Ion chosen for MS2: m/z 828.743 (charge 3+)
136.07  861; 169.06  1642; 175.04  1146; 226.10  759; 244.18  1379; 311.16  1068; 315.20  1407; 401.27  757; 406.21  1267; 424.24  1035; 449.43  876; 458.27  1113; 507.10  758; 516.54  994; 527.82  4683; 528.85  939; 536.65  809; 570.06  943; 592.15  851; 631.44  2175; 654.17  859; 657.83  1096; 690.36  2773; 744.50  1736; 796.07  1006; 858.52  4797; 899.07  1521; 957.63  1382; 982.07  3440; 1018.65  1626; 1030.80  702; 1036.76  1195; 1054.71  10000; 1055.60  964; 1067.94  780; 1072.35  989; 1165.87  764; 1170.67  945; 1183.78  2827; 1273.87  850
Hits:
  SS[Phospho]SAPNVHINTIEPVNIDDLIR (35%)
  SSS[Phospho]APNVHINTIEPVNIDDLIR (30%)
  S[Phospho]SSAPNVHINTIEPVNIDDLIR (20%)
  SSSAPNVHINT[Phospho]IEPVNIDDLIR (10%)
The doubt is over which residue is modified.
From protein: Serine/threonine-protein kinase B-raf (BRAF, P15056)
Taxon: Homo sapiens
Observed mass: 2483.207 Da
What each peak is (first sequence): 244.18 is b3-H3PO4, 315.20 is b4-H3PO4, 401.27 is y3, 516.54 is y4, 527.82 is y9++, 631.44 is y5, 744.50 is y6, 858.52 is y7, 957.63 is y8, 1036.76 is y18++, 1054.71 is y9, 1055.60 is y9 13C, 1072.35 is y19++, 1165.87 is y10-H2O, 1170.67 is b11-H2O, 1183.78 is y10

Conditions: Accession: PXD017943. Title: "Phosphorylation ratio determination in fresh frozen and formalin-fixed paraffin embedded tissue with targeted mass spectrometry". Taxonomy: Homo sapiens. Experimental condition: material: fresh frozen brain tissue; clinical group: glioblastoma multiforme. Source instrument: Orbitrap Fusion Lumos. Fragment tolerance: 0.5 m/z.